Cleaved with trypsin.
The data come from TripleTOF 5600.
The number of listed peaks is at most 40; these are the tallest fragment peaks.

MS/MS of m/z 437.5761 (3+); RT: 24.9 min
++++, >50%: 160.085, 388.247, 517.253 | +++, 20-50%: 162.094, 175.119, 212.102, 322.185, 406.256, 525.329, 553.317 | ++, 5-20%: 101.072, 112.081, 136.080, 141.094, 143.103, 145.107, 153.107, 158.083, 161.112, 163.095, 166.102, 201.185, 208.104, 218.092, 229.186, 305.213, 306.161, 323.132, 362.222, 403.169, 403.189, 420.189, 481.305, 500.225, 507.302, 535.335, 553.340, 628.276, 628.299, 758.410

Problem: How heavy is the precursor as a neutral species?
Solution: 1309.706 Da, found by subtracting 1.00728 from the m/z and multiplying the difference by 3.

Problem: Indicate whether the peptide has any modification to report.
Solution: Yes, this peptide carries an iTRAQ 8-plex tag on the N-terminus.

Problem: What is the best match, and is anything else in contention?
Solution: (+304.21)-TFIQPNMR
Chance of being right: 99%

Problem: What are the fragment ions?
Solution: 101.072 is imm. Q | 175.119 is y1 | 305.213 is whole tag | 306.161 is y2 | 403.169 is y3-NH3 | 406.256 is b1 | 500.225 is y4-NH3 | 517.253 is y4 | 525.329 is a2 | 628.276 is y5-NH3 | 758.410 is y6

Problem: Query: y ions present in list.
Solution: y1, y2, y4 and y6.

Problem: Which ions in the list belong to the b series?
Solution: b1.

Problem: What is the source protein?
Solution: Amidophosphoribosyltransferase (Ppat, Q8CIH9), residues 356 to 363.